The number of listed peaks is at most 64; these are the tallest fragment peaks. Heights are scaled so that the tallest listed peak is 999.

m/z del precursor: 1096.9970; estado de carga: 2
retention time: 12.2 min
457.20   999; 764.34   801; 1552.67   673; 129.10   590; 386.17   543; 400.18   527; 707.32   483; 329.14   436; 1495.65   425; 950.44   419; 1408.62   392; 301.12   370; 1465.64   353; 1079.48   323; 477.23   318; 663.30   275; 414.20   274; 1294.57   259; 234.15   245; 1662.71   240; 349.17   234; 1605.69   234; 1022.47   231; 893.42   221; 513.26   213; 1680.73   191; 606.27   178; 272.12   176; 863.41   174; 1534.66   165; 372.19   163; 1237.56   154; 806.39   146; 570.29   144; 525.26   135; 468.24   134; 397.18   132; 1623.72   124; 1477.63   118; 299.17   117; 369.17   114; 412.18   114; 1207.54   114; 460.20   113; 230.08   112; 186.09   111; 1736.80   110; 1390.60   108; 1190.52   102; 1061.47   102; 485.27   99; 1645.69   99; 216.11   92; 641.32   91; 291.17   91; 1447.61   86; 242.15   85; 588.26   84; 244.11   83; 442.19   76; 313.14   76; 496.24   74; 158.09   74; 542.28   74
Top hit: VDNALQSGNSQE[+57.0215]SVTEQDSK, probability 55% / VDNALQSGNSQESVTE[+57.0215]QDSK, probability 10%
Neutral mass: 2191.979 Da
Identified fragments (top candidate): 234.15 = y2; 349.17 = y3; 477.23 = y4; 606.27 = y5; 707.32 = y6; 806.39 = y7; 893.42 = y8; 1079.48 = y9; 1207.54 = y10; 1294.57 = y11; 1408.62 = y12; 1465.64 = y13; 1552.67 = y14; 1680.73 = y15; 400.18 = b4; 513.26 = b5; 641.32 = b6; 129.10 = y1-H2O; 460.20 = y4-NH3; 588.26 = y5-H2O; 1061.47 = y9-H2O; 1190.52 = y10-NH3; 1390.60 = y12-H2O; 1534.66 = y14-H2O; 1662.71 = y15-H2O; 496.24 = b5-NH3; 372.19 = a4; 485.27 = a5; 158.09 = int. NA-CO; 186.09 = int. NA; 230.08 = int. DN; 242.15 = int. LQ; 299.17 = int. NAL; 301.12 = int. DNA; 414.20 = int. DNAL

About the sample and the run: Origin (species): Homo sapiens. Conditions of this sample: material: amniotic fluid. Cleavage enzyme: trypsin. Analysis was carried out on Orbitrap Exploris 480.